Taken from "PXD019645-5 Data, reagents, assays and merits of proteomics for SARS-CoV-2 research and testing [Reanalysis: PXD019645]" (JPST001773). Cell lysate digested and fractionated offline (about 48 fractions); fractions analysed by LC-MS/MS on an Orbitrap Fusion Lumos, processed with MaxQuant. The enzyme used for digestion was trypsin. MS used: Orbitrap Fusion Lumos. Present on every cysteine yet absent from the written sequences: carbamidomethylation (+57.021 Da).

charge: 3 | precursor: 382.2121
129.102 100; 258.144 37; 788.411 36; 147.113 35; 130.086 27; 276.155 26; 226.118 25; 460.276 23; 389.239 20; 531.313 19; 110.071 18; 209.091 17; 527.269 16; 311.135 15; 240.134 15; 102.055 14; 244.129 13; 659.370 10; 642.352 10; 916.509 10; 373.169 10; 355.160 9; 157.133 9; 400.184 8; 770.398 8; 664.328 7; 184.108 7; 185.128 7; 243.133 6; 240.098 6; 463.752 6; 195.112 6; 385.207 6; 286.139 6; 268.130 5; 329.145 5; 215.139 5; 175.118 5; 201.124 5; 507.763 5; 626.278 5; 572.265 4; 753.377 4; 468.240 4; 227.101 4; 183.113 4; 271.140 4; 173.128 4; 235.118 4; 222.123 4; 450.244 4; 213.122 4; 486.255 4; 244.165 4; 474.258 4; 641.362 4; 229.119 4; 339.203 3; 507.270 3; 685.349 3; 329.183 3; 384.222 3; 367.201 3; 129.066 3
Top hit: LDKEQAALEK (confidence 99%)
PTMs: none | Formula: C49H85N13O18 | Explained intensity: 72% | Measured neutral mass: 1143.614 Da
Fragment ions:
  102.055 imm E
  129.102 y1-H2O
  130.086 y1-NH3
  147.113 y1
  157.133 internal AL-CO
  185.128 internal AL
  201.124 a2
  215.139 internal LE-CO
  229.119 b2
  235.118 b4-NH3 2+
  243.133 internal LE
  244.129 internal DK
  258.144 y2-H2O
  271.140 internal QAA
  276.155 y2
  311.135 internal EQA-H2O
  329.145 internal EQA
  339.203 b3-H2O
  355.160 internal DKE-H2O
  373.169 internal DKE
  384.222 internal QAAL
  385.207 internal AALE
  389.239 y3
  400.184 internal EQAA
  450.244 y8-NH3 2+
  460.276 y4
  468.240 b4-H2O
  486.255 b4
  507.270 y9-H2O 2+
  507.763 y9-NH3 2+
  531.313 y5
  641.362 y6-H2O
  659.370 y6
  685.349 b6
  770.398 y7-H2O
  788.411 y7
  916.509 y8